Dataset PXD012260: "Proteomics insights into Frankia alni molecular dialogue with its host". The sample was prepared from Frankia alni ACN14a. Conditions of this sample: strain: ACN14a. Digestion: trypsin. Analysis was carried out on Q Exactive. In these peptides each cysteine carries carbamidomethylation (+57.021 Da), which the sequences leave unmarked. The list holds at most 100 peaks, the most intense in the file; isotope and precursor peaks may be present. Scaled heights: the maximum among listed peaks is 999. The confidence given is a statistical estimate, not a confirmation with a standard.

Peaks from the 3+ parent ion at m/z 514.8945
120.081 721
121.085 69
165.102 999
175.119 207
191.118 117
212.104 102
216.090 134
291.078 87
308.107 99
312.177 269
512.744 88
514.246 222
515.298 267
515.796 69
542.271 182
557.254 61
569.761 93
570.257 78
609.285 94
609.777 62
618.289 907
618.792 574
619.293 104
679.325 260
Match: FCPNCGKHTEHR - almost certain
Theoretical neutral mass: 1541.6616 Da | Error: +0.0 ppm | Matched intensity: 65% | Backbone bonds with an ion: 7 of 11 | Species: Frankia alni | Residues the ladder does not order: F1-C2, C5-K7, T9-E10
Labelled peaks: 120.08: imm(F), 121.09: imm(F) iso1, 175.12: y1, 212.10: int(PN), 308.11: b2, 312.18: y2, 512.74: y8++, 542.27: y4, 569.76: y9++, 609.29: y10-H2O++, 609.78: y10-NH3++, 618.29: y10++, 618.79: y10++ iso1, 619.29: y10++ iso2, 679.33: y5